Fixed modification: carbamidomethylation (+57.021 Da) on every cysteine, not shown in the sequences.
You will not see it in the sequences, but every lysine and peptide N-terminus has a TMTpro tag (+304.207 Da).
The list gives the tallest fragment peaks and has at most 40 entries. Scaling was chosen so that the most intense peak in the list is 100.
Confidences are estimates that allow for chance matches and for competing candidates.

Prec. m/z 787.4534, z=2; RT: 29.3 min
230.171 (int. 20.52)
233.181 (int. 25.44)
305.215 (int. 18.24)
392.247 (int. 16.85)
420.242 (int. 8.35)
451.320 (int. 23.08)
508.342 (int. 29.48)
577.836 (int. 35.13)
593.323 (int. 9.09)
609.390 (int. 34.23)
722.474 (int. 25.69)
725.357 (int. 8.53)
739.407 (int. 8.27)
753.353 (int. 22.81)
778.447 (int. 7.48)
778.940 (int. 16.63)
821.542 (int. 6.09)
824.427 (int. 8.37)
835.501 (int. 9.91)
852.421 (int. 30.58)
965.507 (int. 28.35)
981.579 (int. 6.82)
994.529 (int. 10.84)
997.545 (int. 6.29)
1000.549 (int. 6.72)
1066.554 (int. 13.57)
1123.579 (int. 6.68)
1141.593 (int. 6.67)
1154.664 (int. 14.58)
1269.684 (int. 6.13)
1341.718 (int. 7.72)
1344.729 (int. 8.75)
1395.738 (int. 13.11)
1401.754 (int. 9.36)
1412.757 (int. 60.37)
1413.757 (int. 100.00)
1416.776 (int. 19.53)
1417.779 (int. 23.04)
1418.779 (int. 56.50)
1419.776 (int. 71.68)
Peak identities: y3 609.39, b5 852.42, y2 508.34, b6 965.51, y4 722.47, y1 451.32, b4 753.35, cleaved tag 305.22, b1 392.25, prec-NH3 2+ 778.94, b7 1066.55, b3 593.32, a4 725.36, a5 824.43, prec-H2O 2+ 778.45, y6 981.58, b8 1123.58, y5 821.54
Suggested sequence: SSNCVLTGK, 0.90
Monoisotopic mass: 1572.8791 Da | Share of listed intensity explained: 37% | Bond coverage: 7 of 8 | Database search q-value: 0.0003 | Observed mass: 1572.892 Da | Order not fixed by the main ion series: S2-N3

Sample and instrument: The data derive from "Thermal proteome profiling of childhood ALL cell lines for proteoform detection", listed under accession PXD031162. Species of origin: Homo sapiens. Sample conditions: material: cells; health: childhood B cell precursor acute lymphoblastic leukemia; extract: soluble protein after heat treatment; fraction: 57. The protease used was trypsin. These are HCD spectra acquired on Q Exactive HF.